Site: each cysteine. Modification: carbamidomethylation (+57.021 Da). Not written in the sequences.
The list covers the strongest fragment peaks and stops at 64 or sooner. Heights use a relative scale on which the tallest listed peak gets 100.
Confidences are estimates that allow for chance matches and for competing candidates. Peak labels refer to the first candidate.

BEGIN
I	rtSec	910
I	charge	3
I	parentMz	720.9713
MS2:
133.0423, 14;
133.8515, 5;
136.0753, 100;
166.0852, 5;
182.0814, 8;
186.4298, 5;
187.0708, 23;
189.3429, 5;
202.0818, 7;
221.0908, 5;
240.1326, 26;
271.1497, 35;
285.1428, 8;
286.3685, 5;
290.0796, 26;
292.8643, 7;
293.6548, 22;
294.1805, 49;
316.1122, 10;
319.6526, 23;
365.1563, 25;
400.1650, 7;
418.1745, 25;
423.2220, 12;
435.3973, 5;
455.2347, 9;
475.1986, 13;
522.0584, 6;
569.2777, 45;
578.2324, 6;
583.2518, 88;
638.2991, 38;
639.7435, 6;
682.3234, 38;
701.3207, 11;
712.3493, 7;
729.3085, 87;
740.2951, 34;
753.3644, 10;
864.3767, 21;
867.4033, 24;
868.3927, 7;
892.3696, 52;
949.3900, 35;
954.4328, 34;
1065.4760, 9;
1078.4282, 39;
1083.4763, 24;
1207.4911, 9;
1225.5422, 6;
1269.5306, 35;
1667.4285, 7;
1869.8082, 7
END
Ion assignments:
166.0852 → y1
294.1805 → y2
423.2220 → y3
583.2518 → y4
682.3234 → y5
753.3644 → y6
867.4033 → y7
954.4328 → y8
1083.4763 → y9
1269.5306 → y11
271.1497 → b2
455.2347 → b4
569.2777 → b5
285.1428 → b5^2
729.3085 → b6
365.1563 → b6^2
892.3696 → b7
949.3900 → b8
475.1986 → b8^2
1078.4282 → b9
1207.4911 → b10
740.2951 → b13^2
1065.4760 → y9-H2O
864.3767 → a7
187.0708 → int(GE)
202.0818 → int(SN)
221.0908 → int(YG)
290.0796 → int(CE)
316.1122 → int(GEE)
400.1650 → int(CEK-H2O)
418.1745 → int(CEK)
133.0423 → C(cam) immonium
136.0753 → Y immonium
Candidate: RNPSNCYGEESNAVCEKF (confidence 0.99)
Precursor mass error: -3.7 ppm
Explained intensity: 82%
Bonds covered: 15 of 17
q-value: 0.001
Protein: Alpha-2-macroglobulin (A2M, Q7SIH1)
Protein positions: 273-290
Taxon: Bos taurus
Neutral mass: 2159.892 Da

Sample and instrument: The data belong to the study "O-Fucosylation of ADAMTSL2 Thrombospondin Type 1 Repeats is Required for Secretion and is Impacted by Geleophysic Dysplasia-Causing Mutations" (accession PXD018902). Sample origin: Mus musculus. The sample: strain: HEK293T (expression host); material: purified recombinant ADAMTSL2-Myc-6xHis protein. The digestion used chymotrypsin. Instrument = Q Exactive; fragmentation = HCD.